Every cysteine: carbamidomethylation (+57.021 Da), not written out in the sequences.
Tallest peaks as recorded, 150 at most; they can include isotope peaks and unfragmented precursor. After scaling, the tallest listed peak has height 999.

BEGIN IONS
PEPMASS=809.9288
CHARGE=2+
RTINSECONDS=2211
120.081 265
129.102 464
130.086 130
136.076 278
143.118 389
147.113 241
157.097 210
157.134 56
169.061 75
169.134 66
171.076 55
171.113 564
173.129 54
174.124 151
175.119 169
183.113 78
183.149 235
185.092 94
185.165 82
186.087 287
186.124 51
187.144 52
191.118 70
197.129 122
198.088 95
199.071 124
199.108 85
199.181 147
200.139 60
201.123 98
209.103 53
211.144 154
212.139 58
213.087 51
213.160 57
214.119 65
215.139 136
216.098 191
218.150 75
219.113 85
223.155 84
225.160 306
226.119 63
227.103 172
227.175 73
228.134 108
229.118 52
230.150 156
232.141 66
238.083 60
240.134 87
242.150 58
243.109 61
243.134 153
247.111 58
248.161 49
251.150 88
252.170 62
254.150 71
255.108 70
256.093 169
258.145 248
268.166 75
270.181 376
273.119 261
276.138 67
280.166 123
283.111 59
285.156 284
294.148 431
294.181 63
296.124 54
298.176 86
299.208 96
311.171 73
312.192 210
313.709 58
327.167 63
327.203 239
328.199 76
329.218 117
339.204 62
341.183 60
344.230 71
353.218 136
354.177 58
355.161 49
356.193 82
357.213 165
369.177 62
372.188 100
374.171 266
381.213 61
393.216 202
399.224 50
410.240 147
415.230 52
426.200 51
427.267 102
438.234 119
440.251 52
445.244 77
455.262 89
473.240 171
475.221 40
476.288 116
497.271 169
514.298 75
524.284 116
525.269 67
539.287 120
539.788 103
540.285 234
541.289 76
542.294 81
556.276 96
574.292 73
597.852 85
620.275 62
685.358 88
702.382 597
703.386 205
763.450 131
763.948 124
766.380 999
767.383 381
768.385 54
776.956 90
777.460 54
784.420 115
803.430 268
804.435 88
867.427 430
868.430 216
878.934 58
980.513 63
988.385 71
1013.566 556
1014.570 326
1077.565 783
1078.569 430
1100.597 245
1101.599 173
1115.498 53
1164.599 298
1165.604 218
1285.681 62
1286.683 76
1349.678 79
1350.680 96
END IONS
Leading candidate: GLVGQSPITPEFVM[+15.9949]K
Conf.: 99%
Not ruled out: none close
PTMs: oxidation on M14
Precursor mass error: -0.4 ppm
Matched intensity: 62%
Backbone bonds with an ion: 12 of 14
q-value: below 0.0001
Residues the ladder does not order: G1-L2, P10-E11
Marked peaks: {"766.380": "y_6", "1077.565": "y_9", "702.382": "y_6-CH4SO", "171.113": "b_2", "1013.566": "y_9-CH4SO", "129.102": "y_1-H2O", "294.148": "y_2", "1078.569": "y_9 M+1", "867.427": "y_7", "143.118": "a_2", "767.383": "y_6 M+1", "270.181": "b_3", "1014.570": "y_9-CH4SO M+1", "1164.599": "y_10", "285.156": "internal-VGQ", "803.430": "y_7-CH4SO", "374.171": "internal-PEF", "120.081": "Imm-F", "273.119": "internal-GQS", "1100.597": "y_10-CH4SO", "147.113": "y_1", "327.203": "b_4", "540.285": "y_4", "1165.604": "y_10 M+1", "868.430": "y_7 M+1", "312.192": "internal-PIT", "703.386": "y_6-CH4SO M+1", "393.216": "y_3", "1101.599": "y_10-CH4SO M+1", "473.240": "internal-PEFV", "230.150": "y_2-CH4SO", "130.086": "y_1-NH3", "280.166": "internal-SPI-H2O", "539.287": "y_9++", "438.234": "b_5-NH3", "329.218": "y_3-CH4SO", "476.288": "y_4-CH4SO", "524.284": "b_6-H2O", "539.788": "y_9++ M+1", "427.267": "a_5", "372.188": "internal-VGQS", "299.208": "a_4", "1350.680": "y_12 M+1", "455.262": "b_5", "804.435": "y_7-CH4SO M+1", "685.358": "internal-PITPEF", "298.176": "internal-SPI", "542.294": "b_6", "1349.678": "y_12", "541.289": "y_4 M+1", "1286.683": "y_12-CH4SO M+1", "514.298": "a_6", "574.292": "y_10-NH3++", "255.108": "internal-GQS-H2O", "276.138": "y_2-H2O", "525.269": "b_6-NH3", "294.181": "internal-PIT-H2O", "980.513": "y_8", "252.170": "b_3-H2O", "1285.681": "y_12-CH4SO", "620.275": "internal-PEFVM[+15.9949]", "768.385": "y_6 M+2", "399.224": "internal-SPIT", "475.221": "internal-TPEF"}

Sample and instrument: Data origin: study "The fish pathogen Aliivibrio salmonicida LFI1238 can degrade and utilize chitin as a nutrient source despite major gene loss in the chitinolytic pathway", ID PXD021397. Sample species: Aliivibrio salmonicida LFI1238. Sample conditions: strain: LFI1238; medium: minimal medium with 1% beta-chitin as sole carbon source; time: mid-exponential phase. Proteins were cut into peptides with trypsin. Acquisition details: instrument Q Exactive, fragmentation HCD.